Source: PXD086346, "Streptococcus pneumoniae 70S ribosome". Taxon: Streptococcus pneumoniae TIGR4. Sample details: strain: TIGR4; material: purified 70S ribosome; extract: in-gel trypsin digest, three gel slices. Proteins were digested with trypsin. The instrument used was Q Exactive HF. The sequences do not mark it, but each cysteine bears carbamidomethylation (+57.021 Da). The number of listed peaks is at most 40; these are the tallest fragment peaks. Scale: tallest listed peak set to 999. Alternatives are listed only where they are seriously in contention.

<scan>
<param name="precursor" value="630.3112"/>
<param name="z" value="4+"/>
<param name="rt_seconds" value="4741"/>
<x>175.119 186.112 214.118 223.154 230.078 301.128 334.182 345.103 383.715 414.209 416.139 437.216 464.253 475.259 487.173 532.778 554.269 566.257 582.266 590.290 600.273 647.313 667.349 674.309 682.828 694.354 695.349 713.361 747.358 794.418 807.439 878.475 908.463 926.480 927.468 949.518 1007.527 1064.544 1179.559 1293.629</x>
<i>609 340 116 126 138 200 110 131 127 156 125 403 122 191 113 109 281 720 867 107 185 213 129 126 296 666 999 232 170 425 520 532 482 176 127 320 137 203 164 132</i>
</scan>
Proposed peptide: EGLYHIVNVEANDDAALKEFDR, probability 99%
Modifications: none
Elemental formula: C110H168N30O38
Precursor error: +0.8 ppm
Cleavages seen: 15 of 21
From protein: Small ribosomal subunit protein bS6 (rpsF, P66602)
Residues: 57-78
Measured neutral mass: 2517.216 Da
Peak assignments: b6-18 = 695.349, b5-18 = 582.266, y4 = 566.257, y5 = 694.354, y1 = 175.119, y7 = 878.475, y6 = 807.439, b8-18 = 908.463, b7-18 = 794.418, y3 = 437.216, y8 = 949.518, y12^2 = 682.828, b6 = 713.361, y11^2 = 647.313, y9 = 1064.544, y8^2 = 475.259, b5 = 600.273, b8 = 926.480, y13^2 = 747.358, y10 = 1179.559, int(ND) = 230.078, b9-18 = 1007.527, y11 = 1293.629, int(NDD) = 345.103, y12-17^2 = 674.309, int(VN) = 214.118, y9^2 = 532.778, y10^2 = 590.290